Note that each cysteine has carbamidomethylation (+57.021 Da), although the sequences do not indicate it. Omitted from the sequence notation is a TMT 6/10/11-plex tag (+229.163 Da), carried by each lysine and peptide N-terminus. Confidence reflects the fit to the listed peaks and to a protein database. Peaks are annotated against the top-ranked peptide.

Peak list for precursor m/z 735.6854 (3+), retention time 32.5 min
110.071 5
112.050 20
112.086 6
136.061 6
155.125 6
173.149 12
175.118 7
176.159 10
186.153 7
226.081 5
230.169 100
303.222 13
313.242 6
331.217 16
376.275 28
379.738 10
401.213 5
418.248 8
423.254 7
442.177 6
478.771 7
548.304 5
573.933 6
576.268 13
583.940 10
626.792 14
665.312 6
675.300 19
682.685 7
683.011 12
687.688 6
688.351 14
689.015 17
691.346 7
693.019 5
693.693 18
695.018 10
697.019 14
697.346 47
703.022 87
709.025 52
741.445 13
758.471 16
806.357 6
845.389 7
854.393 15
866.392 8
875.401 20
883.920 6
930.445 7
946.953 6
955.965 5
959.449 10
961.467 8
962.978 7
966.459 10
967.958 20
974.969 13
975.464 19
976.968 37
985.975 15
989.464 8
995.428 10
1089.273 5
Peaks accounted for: 376.28 (y1); 758.47 (y4); 379.74 (y4++); 331.22 (b1); 418.25 (b2); 665.31 (b4); 866.39 (b7); 995.43 (b8); 576.27 (b9++); 741.45 (y4-NH3); 478.77 (y6-H3PO4++); 675.30 (b11-H3PO4++); 303.22 (a1); 703.02 (precursor-H3PO4+++); 112.09 (R-NH3 immonium); 230.17 (tag ion)
Top hit: TSCSGSGERES(ph)PERK 99%
PTMs: phosphorylation on S11 | Molecular formula: C79[13C]8H148N25[15N]2O35PS | Precursor error: +2.0 ppm | Matched intensity: 39% | Bond coverage: 8 of 14 | Residues the ladder does not order: C3-S4, G5-G7, E10-S11, P12-R14

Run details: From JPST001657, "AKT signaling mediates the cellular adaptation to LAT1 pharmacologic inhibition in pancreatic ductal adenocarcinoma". organism=Homo sapiens. Digestion was done with trypsin. The peptides were measured on Q Exactive.